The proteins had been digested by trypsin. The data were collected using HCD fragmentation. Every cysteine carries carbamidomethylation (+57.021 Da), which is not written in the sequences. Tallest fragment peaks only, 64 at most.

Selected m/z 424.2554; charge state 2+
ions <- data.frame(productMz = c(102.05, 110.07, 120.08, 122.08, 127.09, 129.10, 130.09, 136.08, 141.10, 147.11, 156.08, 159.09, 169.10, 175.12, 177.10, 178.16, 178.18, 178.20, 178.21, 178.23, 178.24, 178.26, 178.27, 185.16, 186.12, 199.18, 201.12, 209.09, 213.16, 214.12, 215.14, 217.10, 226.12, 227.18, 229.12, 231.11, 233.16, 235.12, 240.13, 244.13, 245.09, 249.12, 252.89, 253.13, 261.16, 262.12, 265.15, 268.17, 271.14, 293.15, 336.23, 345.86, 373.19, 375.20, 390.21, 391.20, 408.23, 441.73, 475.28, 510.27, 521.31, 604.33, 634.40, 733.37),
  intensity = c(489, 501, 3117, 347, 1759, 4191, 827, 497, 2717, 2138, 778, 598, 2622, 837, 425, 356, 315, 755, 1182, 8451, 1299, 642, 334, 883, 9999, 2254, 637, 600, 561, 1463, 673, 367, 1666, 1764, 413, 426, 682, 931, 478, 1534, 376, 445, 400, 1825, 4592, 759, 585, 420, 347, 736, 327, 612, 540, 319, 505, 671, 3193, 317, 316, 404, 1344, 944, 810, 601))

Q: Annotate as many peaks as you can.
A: 120.08 -> imm(F); 129.10 -> y1-H2O; 130.09 -> y1-NH3; 147.11 -> y1; 186.12 -> a2; 214.12 -> b2; 244.13 -> y2-NH3; 261.16 -> y2; 375.20 -> int. IFN; 390.21 -> y3-H2O; 391.20 -> y3-NH3; 408.23 -> y3; 521.31 -> y4; 634.40 -> y5

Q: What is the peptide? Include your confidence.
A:
1. NVLIFNK [99%]